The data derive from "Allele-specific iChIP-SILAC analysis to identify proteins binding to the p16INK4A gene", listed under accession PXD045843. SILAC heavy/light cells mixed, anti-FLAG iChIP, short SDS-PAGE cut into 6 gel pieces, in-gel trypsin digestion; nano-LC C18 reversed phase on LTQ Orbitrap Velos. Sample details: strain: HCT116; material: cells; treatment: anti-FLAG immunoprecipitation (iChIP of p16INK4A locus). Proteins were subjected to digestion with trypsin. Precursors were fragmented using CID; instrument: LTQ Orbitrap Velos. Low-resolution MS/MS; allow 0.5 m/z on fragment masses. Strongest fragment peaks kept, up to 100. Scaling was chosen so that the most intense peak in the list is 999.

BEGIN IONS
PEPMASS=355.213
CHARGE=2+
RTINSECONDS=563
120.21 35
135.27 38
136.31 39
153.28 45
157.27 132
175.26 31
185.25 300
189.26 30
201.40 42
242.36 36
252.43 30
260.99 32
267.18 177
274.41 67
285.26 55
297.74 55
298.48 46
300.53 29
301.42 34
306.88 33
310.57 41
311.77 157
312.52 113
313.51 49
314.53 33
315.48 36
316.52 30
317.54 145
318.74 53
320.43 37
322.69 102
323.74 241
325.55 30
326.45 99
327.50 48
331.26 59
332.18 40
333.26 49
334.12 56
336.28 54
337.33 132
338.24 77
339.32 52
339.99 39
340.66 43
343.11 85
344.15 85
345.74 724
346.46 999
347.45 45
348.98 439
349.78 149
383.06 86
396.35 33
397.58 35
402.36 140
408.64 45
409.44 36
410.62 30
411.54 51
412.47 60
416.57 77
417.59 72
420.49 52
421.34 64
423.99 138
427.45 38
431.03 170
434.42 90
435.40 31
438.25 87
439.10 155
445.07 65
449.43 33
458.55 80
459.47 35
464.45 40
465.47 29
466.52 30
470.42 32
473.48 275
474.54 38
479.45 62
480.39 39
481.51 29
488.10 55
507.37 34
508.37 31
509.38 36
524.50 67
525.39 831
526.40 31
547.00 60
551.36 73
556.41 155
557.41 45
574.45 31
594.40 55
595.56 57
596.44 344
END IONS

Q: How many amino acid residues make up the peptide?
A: Its length is 7 residues.

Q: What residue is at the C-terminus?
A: Lysine, i.e. K.

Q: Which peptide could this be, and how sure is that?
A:
1) IASDGLK(+6) | 95%

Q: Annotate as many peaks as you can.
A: 153.28 = y1, 438.25 = y4, 525.39 = y5, 596.44 = y6, 185.25 = b2, 507.37 = y5-H2O, 157.27 = a2, 346.46 = precursor-H2O(2+), 526.40 = y5 isotope

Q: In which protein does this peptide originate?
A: Small ribosomal subunit protein eS1 (RPS3A, P61247), residues 57 to 63.

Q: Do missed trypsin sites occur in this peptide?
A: Missed cleavages: none.

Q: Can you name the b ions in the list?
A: b2.

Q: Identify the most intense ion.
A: The ion at m/z 346.46 is precursor-H2O(2+), corresponding to the whole peptide after loss of water.